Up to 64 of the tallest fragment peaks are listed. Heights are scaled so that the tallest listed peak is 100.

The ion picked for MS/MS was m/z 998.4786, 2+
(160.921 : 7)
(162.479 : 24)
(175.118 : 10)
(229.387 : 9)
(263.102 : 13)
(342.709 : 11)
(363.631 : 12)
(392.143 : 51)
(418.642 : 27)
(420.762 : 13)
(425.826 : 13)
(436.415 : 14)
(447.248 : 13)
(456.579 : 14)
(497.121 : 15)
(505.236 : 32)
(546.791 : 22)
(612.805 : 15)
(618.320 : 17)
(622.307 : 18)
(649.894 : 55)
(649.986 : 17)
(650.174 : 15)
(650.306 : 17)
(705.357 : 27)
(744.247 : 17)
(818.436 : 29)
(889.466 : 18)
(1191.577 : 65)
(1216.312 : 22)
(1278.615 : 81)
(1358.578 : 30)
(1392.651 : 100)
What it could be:
  FDEVLNSGNMALSLSQDR	very strong, 99%
Modifications: none
Precursor mass error: +3.0 ppm
Explained intensity: 53%
Bonds covered: 11 of 17
Identified fragments: 175.118 = y1 | 263.102 = b2 | 392.143 = b3 | 505.236 = y4 | 618.320 = y5 | 705.357 = y6 | 818.436 = y7 | 889.466 = y8 | 1191.577 = y11 | 1278.615 = y12 | 1392.651 = y13

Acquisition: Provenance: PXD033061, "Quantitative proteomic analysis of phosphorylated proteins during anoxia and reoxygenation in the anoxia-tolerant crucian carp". Organism of origin: Carassius carassius. Sample details: material: brain; extract: phosphopeptides (TiO2 enrichment). Digestion protease: trypsin. The instrument used was Q Exactive.